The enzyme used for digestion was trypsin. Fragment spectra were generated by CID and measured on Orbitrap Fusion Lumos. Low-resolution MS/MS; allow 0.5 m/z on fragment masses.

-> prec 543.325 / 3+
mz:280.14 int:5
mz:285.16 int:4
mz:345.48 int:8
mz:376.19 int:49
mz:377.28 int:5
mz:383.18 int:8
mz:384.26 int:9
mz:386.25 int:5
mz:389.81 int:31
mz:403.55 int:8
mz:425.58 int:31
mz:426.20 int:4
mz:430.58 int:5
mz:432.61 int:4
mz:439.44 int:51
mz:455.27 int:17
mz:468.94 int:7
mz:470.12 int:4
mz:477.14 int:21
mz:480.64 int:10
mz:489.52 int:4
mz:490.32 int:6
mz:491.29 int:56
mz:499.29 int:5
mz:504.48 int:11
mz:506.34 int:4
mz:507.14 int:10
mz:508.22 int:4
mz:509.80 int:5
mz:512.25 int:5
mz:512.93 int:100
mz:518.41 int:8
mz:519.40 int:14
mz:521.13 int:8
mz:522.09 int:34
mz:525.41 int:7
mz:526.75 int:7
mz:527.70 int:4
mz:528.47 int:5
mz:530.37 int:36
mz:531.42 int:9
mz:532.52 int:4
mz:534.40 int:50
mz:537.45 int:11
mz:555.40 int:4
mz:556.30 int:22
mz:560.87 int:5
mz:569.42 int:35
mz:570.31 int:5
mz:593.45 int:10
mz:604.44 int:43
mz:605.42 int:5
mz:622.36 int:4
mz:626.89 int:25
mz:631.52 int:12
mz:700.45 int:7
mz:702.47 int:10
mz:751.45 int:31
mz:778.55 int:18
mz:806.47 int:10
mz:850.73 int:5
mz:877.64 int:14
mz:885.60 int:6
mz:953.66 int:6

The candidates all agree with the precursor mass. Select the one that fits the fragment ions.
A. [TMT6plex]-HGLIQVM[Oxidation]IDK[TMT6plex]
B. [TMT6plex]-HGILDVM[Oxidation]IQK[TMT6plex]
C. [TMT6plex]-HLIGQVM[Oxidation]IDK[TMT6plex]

Option: C; peptide: [TMT6plex]-HLIGQVM[Oxidation]IDK[TMT6plex].

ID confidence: 99%
Fragment ions: y1 at 376.19 | y1 iso1 at 377.28 | b5++ at 389.81 | y5++ at 425.58 | b6++ at 439.44 | y2 at 491.29 | b7++ at 512.93 | y7++ at 518.41 | precursor-H2O+++ at 537.45 | b8++ at 569.42 | b3 at 593.45 | y3 at 604.44 | y3 iso1 at 605.42 | b9++ at 626.89 | y9++ at 631.52 | y4 at 751.45 | b5 at 778.55 | b6 at 877.64